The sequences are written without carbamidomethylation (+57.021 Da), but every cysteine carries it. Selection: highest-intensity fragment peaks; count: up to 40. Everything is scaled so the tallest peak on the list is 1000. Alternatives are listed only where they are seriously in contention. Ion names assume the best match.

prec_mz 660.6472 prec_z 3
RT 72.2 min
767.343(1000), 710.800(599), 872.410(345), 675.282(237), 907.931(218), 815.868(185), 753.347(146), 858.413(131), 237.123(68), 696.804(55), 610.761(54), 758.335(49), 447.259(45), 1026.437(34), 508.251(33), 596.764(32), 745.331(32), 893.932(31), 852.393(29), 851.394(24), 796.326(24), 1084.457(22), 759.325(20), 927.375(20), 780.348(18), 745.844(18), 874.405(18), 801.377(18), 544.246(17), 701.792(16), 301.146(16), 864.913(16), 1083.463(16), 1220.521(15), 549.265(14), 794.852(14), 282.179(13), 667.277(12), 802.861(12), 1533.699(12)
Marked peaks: y2 = 237.123; y4 = 447.259; b3 = 301.146; b5 = 549.265; b7 = 796.326; b8 = 927.375; b9 = 1026.437; b10 = 1083.463; b11 = 1220.521; b11 2+ = 610.761; b12 2+ = 675.282; b13 2+ = 710.800; b14 2+ = 767.343; b15 2+ = 815.868; b16 2+ = 872.410; b17 2+ = 907.931; b13-H2O 2+ = 701.792; b14-H2O 2+ = 758.335; int. ALP = 282.179
Proposed sequence: KGDTFSCMVGHEALPLAF (confidence 99%)
PTMs: only the fixed ones; Formula: C88H134N22O26S2; Matched intensity: 81%; Cleavages seen: 13 of 17; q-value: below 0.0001; From protein: Immunoglobulin heavy constant alpha 1 (IGHA1, P01876); Position in protein: 307-324; Order taken from the database: K1-D3, T4-F5, S6-C7

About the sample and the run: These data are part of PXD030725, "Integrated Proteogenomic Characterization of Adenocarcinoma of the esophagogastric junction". Sample: Homo sapiens. Experimental condition: material: esophagogastric junction tissue. Enzyme used for proteolysis: trypsin. The peptides were measured on autoflex.